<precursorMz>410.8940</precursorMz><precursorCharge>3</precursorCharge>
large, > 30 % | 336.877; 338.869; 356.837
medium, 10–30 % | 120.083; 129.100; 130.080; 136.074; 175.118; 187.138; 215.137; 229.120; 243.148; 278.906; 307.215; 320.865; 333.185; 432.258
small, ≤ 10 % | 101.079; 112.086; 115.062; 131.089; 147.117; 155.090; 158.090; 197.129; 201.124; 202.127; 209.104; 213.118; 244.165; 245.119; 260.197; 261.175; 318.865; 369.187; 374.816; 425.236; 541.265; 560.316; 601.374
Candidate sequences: {"EVLTIDGAVASR": "probable"}
Formula: C52H91N15O19
Theoretical neutral mass: 1229.6616 Da
Bond coverage: 5 of 11
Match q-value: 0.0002
Taxon: Corynebacterium glutamicum
Residues whose order the peaks leave open: E1-V2, L3-D6, G7-A8, A10-S11
Peak assignments:
immonium R-NH3 112.086
y1-NH3 158.090
y1 175.118
a2 201.124
b2 229.120
y5-H2O++ 243.148
y3 333.185
b4-H2O 425.236
y4 432.258
y6 560.316

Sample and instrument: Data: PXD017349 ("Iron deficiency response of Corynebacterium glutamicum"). Organism: Corynebacterium glutamicum ATCC 13032. The sample: strain: ATCC 13032; genotype: wild type; material: cells; medium: glucose minimal medium; time: late exponential phase; treatment: regular iron; dose: 36 µM iron. Proteolytic enzyme: trypsin. The measurements were made on TripleTOF 6600.